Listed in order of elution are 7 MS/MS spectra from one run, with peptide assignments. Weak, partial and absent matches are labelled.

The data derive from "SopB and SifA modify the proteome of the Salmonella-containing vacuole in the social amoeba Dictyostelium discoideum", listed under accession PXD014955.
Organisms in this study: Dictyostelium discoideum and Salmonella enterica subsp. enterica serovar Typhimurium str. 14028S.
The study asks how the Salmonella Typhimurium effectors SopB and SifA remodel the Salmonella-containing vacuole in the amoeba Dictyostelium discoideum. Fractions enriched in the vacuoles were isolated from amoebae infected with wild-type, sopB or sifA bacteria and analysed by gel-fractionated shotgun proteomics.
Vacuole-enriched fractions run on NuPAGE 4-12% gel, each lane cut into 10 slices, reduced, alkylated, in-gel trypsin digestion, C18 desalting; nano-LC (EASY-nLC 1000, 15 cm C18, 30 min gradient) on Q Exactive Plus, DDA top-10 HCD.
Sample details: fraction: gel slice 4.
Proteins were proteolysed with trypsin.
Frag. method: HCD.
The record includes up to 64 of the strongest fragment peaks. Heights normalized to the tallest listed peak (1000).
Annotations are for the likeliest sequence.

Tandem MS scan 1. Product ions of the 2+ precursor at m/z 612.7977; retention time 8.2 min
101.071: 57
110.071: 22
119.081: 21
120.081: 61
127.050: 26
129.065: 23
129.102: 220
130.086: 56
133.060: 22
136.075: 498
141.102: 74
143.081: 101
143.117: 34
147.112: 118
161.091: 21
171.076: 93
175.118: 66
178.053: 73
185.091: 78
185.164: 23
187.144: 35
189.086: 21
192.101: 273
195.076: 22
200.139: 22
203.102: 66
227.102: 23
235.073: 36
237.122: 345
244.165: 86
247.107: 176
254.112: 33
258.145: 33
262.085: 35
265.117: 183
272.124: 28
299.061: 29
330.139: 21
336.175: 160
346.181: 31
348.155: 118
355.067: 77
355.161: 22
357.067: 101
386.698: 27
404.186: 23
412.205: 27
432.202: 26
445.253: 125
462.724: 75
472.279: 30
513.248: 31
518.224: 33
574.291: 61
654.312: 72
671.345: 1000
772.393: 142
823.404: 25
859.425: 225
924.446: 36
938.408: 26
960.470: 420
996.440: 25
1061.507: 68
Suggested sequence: unassigned

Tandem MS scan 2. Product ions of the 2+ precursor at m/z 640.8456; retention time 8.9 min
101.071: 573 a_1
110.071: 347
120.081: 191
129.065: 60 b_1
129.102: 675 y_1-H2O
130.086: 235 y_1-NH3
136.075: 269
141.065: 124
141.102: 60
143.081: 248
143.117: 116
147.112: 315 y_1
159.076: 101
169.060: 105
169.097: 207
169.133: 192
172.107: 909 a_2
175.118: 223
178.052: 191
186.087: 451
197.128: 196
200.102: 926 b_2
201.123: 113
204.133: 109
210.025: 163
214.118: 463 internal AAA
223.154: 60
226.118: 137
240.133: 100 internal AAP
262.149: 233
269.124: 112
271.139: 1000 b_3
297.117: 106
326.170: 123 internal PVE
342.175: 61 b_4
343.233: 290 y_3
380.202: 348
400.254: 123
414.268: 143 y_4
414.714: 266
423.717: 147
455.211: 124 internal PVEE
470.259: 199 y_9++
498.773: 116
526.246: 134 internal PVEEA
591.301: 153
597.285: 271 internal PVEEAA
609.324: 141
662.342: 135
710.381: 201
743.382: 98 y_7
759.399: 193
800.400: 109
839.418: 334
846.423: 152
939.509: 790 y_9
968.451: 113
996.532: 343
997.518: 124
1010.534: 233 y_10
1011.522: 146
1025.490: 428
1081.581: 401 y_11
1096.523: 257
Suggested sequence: [Carbamidomethyl]-AAAAPVEEAAPVK, leaning

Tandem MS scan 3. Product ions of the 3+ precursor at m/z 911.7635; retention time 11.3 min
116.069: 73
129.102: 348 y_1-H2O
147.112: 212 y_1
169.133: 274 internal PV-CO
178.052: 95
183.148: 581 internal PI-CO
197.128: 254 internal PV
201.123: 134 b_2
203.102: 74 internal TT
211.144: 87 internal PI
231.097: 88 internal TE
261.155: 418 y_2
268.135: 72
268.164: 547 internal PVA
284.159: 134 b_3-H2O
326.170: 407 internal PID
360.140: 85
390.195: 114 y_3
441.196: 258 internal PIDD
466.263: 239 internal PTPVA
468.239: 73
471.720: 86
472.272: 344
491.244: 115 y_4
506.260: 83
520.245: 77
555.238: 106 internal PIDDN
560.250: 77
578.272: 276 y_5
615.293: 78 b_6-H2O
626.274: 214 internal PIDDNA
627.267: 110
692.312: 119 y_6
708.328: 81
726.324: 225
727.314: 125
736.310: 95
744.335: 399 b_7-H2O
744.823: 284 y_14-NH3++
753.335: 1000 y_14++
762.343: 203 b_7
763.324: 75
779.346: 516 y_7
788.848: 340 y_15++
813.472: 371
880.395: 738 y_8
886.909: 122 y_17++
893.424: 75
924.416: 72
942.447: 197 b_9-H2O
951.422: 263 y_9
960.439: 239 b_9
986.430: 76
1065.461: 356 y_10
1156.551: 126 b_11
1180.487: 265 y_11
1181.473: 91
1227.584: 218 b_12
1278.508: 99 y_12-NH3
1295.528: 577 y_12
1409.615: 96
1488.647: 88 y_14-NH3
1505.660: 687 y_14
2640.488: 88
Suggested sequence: VTTTTEEPTPVAPIDDNATSNSTENK as its M+1 isotope, confident

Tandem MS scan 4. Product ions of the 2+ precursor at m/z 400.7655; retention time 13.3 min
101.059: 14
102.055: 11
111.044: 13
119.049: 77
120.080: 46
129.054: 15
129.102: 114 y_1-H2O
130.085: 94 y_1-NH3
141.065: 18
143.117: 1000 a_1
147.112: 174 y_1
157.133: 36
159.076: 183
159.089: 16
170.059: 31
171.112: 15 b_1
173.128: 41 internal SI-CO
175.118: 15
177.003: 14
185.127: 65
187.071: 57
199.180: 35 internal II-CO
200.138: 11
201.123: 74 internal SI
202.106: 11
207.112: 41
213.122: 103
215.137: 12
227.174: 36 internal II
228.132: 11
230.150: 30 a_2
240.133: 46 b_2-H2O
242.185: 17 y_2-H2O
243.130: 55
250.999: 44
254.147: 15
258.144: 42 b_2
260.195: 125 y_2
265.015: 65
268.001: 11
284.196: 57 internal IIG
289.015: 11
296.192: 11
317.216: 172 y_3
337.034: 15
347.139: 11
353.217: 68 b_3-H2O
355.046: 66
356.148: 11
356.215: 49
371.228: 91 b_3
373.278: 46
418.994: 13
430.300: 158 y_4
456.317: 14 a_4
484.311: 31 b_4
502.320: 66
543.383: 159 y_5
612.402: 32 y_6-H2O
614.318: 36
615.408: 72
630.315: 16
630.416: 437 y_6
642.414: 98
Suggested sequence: [Carbamidomethyl]-ISIIGLK, fairly confident

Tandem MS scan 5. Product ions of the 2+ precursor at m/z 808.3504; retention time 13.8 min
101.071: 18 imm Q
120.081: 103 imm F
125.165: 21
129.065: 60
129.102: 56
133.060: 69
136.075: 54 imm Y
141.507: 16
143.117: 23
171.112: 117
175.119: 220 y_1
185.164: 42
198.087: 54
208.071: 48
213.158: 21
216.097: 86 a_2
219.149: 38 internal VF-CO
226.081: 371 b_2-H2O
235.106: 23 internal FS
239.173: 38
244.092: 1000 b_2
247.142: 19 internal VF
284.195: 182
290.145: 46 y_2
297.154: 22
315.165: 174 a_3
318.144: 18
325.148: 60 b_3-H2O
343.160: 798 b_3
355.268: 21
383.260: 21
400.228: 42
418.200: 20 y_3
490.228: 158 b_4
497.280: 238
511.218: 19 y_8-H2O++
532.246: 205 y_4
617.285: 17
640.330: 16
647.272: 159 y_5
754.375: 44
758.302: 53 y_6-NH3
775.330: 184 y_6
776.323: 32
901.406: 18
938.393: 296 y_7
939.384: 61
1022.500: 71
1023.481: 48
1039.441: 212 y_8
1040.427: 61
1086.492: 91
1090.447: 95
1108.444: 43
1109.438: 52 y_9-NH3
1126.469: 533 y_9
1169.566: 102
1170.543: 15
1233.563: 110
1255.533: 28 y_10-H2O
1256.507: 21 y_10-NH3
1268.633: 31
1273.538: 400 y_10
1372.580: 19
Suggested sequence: [Formyl]-SQVFSTYQDNQDR, fairly confident

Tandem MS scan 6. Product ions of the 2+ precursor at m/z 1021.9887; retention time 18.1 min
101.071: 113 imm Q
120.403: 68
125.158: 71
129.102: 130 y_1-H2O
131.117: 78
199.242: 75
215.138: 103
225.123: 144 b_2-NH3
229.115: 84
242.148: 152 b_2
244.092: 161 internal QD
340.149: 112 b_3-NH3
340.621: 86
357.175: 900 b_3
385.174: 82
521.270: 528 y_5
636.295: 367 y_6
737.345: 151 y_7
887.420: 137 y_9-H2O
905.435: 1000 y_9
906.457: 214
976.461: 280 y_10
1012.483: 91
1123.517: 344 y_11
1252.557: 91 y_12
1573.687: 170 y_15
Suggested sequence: LQDISSFEFAPATN[Deamidated]GGPYK, fairly confident

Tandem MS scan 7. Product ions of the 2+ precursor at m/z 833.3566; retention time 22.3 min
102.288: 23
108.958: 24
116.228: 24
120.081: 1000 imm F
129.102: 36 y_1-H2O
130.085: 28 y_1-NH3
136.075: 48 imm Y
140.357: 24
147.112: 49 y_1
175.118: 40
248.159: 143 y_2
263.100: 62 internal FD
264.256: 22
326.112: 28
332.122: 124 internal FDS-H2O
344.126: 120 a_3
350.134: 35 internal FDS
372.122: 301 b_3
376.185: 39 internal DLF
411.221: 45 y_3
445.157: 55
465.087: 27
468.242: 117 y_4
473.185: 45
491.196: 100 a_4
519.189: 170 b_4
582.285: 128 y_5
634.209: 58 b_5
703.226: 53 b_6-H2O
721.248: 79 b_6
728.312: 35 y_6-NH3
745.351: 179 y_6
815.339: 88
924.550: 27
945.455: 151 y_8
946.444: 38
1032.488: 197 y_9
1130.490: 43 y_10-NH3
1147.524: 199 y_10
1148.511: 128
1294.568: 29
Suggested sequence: C[Pyro-carbamidomethyl]DLFDSLSYNGYTK, leaning